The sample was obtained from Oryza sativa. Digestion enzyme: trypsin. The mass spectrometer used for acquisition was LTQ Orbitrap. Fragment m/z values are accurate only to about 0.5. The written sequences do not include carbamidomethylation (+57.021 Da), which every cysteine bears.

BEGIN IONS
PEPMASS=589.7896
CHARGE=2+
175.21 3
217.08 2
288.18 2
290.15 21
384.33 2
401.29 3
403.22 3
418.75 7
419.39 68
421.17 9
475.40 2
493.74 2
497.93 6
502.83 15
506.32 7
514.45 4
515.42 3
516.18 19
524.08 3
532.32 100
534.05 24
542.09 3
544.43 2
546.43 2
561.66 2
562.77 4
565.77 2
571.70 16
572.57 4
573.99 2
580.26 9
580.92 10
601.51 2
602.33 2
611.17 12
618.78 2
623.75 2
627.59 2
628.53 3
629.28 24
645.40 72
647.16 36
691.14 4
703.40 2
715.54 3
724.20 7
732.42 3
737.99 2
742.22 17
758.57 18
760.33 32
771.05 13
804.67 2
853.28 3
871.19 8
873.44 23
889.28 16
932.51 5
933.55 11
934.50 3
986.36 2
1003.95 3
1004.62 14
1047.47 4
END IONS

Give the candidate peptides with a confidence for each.
SSMDLLLEDR - high, 99%

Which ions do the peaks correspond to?
288.18 b3-H2O, 290.15 y2, 401.29 y3-H2O, 403.22 b4-H2O, 419.39 y3, 421.17 b4, 502.83 y8++, 506.32 a5, 516.18 b5-H2O, 532.32 y4, 534.05 b5, 546.43 y9++, 580.92 precursor-H2O++, 629.28 b6-H2O, 645.40 y5, 647.16 b6, 732.42 a7, 742.22 b7-H2O, 758.57 y6, 760.33 b7, 873.44 y7, 889.28 b8, 1004.62 y8 or b9

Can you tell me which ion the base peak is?
m/z 532.32: y4, the last 4 residues (LEDR), charge 1+.

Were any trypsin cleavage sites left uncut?
Zero.